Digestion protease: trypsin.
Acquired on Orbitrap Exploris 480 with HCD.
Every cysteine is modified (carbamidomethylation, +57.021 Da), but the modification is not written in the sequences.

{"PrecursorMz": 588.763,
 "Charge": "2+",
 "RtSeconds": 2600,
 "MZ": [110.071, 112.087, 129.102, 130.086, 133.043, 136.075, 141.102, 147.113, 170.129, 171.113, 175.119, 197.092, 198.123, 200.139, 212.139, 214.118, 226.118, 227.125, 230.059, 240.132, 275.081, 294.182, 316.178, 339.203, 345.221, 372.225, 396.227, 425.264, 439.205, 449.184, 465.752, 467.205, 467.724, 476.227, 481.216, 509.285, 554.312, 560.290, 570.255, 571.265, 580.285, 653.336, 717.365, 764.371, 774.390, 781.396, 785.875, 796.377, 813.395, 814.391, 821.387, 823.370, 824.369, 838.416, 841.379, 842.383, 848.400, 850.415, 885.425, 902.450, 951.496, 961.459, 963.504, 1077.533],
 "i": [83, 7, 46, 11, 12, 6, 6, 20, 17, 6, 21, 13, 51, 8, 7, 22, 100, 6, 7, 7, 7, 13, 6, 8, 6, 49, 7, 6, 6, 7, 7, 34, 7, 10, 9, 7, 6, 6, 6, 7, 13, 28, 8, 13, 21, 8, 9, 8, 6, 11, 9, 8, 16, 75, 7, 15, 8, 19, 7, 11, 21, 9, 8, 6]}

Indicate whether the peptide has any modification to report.
Negative.

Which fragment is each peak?
175.119: y1 +R
425.264: y3 +LH
717.365: y5 +YE
774.390: y6 +G
902.450: y7 +Q
275.081: b2 +CN
885.425: y7-NH3
133.043: a1
110.071: Imm-H
112.087: Imm-R-NH3
136.075: Imm-Y

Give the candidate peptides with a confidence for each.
{"CNQGYELHR": "near certain"}

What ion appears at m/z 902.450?
The ion y7 gives the peak at m/z 902.450; it corresponds to the last 7 residues (QGYELHR), charge 1+.

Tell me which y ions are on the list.
y1, y3, y5, y6 and y7.